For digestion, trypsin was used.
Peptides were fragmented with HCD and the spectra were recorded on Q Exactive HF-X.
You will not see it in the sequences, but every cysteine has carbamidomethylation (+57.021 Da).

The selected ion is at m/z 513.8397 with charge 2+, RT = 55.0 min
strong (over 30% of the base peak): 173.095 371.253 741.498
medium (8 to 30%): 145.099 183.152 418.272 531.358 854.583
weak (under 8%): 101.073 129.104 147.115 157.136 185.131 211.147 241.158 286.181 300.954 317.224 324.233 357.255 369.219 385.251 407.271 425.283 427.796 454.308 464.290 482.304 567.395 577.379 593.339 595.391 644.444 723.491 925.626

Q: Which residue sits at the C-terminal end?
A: Residue: lysine (K).

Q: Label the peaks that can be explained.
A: 147.115 = y1 +K, 317.224 = y3 +GI, 418.272 = y4 +T, 531.358 = y5 +L, 644.444 = y6 +I, 741.498 = y7 +P, 371.253 = y7^2, 854.583 = y8 +I, 427.796 = y8^2, 925.626 = y9 +A, 173.095 = b2 +TA, 286.181 = b3 +I, 129.104 = y1-H2O, 723.491 = y7-H2O, 454.308 = y9-H2O^2, 145.099 = a2, 157.136 = int(AI-CO), 183.152 = int(IP-CO), 185.131 = int(AI), 211.147 = int(IP), 324.233 = int(IPI), 385.251 = int(ILTG), 425.283 = int(PILT), 482.304 = int(PILTG), 595.391 = int(PILTGI)

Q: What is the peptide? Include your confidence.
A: TAIPILTGIK - 99%

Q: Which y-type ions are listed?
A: y1, y3, y4, y5, y6, y7, y8 and y9.